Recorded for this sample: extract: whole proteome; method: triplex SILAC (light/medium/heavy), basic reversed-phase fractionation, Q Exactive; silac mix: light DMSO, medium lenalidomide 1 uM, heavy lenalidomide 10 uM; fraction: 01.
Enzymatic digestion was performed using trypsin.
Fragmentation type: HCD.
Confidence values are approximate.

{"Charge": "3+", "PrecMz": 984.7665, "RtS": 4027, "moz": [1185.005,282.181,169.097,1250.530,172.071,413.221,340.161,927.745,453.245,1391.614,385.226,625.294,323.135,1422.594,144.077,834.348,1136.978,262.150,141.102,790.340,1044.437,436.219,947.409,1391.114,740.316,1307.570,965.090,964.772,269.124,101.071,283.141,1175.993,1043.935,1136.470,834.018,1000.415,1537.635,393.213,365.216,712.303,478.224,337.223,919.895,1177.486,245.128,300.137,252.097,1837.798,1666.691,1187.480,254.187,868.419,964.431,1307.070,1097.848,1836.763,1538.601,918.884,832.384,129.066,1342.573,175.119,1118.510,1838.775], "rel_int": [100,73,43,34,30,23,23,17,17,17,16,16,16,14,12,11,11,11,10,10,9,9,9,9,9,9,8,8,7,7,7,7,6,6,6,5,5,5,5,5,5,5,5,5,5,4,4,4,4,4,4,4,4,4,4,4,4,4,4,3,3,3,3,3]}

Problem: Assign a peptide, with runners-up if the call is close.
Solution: (+43.01)-QPAIMPGQSYGLEDGSC(+57.02)SYKDFSESR (confidence 0.99)

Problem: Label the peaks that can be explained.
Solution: 175.119 -> y1; 262.150 -> y2; 478.224 -> y4; 625.294 -> y5; 740.316 -> y6; 868.419 -> y7; 1118.510 -> y9; 1422.594 -> y12; 1537.635 -> y13; 1666.691 -> y14; 1836.763 -> y16; 918.884 -> y16(2+); 1000.415 -> y17(2+); 1043.935 -> y18(2+); 1136.470 -> y20(2+); 1185.005 -> y21(2+); 1250.530 -> y22(2+); 1307.070 -> y23(2+); 1342.573 -> y24(2+); 1391.114 -> y25(2+); 927.745 -> y25(3+); 172.071 -> b1; 269.124 -> b2; 340.161 -> b3; 453.245 -> b4; 245.128 -> y2-17; 1175.993 -> y21-18(2+); 252.097 -> b2-17; 323.135 -> b3-17; 436.219 -> b4-17; 144.077 -> a1; 141.102 -> PA-28 internal; 169.097 -> PA internal; 282.181 -> PAI internal; 283.141 -> PGQ internal; 413.221 -> PAIM internal; 101.071 -> immonium Q; 1044.437 -> y18(2+) iso1; 1136.978 -> y20(2+) iso1; 1307.570 -> y23(2+) iso1; 1391.614 -> y25(2+) iso1